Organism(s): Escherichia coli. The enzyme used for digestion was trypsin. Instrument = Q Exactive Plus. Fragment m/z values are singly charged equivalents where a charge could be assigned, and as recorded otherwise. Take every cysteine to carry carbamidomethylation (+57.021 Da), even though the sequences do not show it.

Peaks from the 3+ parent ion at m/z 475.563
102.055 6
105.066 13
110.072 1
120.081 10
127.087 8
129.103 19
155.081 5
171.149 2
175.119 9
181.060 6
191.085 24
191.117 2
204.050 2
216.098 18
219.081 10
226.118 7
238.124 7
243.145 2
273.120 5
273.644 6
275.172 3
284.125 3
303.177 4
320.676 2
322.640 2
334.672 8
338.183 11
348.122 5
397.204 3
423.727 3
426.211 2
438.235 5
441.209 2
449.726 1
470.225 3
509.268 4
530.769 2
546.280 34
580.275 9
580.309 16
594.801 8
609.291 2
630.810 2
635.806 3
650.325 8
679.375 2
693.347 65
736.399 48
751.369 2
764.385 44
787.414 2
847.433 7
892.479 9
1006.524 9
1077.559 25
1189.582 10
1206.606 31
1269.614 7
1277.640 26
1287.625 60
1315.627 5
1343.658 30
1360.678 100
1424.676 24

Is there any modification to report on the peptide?
Yes, specifically oxidation on M1.

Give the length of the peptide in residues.
It has 12 residues.

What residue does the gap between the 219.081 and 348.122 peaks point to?
Measured gap 129.041 versus residue mass 129.043: a match to glutamate (E).

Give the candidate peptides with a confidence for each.
M[+15.9949]AEANKAFAHYR, 0.99

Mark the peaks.
mz,ion
102.055,Imm-E
110.072,Imm-H
120.081,Imm-F
155.081,b2-CH4SO
175.119,y1
191.085,a2
219.081,b2
238.124,y3 2+
243.145,internal NK
273.644,y4 2+
284.125,b3-CH4SO
322.640,b6-NH3 2+
338.183,y2
348.122,b3
438.235,y7-NH3 2+
530.769,y9-NH3 2+
546.280,y4
594.801,y10-H2O 2+
630.810,y11-NH3 2+
693.347,y5
764.385,y6
892.479,y7
1006.524,y8
1077.559,y9
1189.582,y10-NH3
1206.606,y10
1277.640,y11
1424.676,prec

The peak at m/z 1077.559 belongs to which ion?
mz=1077.559; ion=y9; description=the last 9 residues (ANKAFAHYR), charge 1+